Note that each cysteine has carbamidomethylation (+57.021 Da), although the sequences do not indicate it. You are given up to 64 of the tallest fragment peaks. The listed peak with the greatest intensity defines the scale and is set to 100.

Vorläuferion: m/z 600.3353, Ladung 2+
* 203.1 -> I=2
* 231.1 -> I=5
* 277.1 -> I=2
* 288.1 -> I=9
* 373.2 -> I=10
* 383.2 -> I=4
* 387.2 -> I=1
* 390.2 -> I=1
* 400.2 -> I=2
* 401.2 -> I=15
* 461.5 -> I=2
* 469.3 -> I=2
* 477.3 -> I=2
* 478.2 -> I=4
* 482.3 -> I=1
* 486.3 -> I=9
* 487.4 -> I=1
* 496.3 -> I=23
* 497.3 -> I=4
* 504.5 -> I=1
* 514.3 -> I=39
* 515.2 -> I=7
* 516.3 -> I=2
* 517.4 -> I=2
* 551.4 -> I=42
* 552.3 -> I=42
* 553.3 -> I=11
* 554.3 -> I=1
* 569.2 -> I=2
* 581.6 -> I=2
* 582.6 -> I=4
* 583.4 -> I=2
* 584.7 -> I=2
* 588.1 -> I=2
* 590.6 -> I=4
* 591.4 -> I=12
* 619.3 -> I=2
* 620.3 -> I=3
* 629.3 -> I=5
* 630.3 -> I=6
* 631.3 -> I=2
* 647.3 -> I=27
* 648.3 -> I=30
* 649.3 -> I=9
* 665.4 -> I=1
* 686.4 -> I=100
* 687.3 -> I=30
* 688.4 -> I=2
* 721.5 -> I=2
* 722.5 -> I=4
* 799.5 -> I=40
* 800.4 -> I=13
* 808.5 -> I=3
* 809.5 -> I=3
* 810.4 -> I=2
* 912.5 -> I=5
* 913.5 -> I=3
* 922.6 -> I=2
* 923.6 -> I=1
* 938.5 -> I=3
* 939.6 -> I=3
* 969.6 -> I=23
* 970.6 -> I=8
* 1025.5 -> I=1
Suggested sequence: TEGLLPSDVIR
Confidence in the match: secure, 99%
Modifications: none
Elemental formula: C52H90N14O18
Precursor mass error: +0.2 ppm
Backbone bonds with an ion: 3 of 10
Measured neutral mass: 1198.656 Da
Residues the ladder does not order: T1-E2, G3-L4, P6-R11
Peaks accounted for: 686.4 y6, 799.5 y7, 969.6 y9, 231.1 b2, 401.2 b4, 514.3 b5, 383.2 b4-H2O, 496.3 b5-H2O, 203.1 a2, 373.2 a4, 486.3 a5, 288.1 b3 or y2, 591.4 prec-H2O++, 515.2 b5 M+1, 687.3 y6 M+1, 800.4 y7 M+1, 970.6 y9 M+1

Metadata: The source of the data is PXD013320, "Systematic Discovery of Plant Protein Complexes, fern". In terms of species, the sample is from Ceratopteris richardii. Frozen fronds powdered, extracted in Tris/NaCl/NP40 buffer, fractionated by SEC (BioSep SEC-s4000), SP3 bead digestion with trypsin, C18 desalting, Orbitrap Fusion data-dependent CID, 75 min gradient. The protein sample was treated with trypsin for digestion. MS used: Orbitrap Fusion. Fragments were measured at unit resolution, so match them within 0.5 m/z.